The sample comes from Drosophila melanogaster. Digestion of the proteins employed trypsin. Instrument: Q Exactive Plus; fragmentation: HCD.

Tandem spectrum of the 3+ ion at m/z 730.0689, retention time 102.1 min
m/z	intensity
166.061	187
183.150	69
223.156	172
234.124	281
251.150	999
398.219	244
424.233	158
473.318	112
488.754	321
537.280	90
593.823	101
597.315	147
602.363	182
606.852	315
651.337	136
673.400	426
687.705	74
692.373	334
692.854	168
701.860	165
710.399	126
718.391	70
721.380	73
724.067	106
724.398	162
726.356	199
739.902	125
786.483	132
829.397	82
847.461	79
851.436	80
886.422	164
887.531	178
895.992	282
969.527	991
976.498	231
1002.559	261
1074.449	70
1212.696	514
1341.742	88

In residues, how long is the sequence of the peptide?
The peptide is 19 residues long.

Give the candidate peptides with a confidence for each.
LHFAQLHEPIDTLAEAVRK, probability 99%

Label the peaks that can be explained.
223.156 = a2; 251.150 = b2; 398.219 = b3; 424.233 = b7^2; 473.318 = y4; 488.754 = b8^2; 537.280 = b9^2; 593.823 = b10^2; 597.315 = b5; 602.363 = y5; 606.852 = y11^2; 651.337 = b11^2; 673.400 = y6; 692.373 = y18^3; 692.854 = b12-H2O^2; 701.860 = b12^2; 710.399 = b6; 724.067 = parent-H2O^3; 724.398 = parent-NH3^3; 739.902 = y13^2; 786.483 = y7; 847.461 = b7; 887.531 = y8; 895.992 = y16^2; 969.527 = y17^2; 976.498 = b8; 1002.559 = y9; 1212.696 = y11; 1341.742 = y12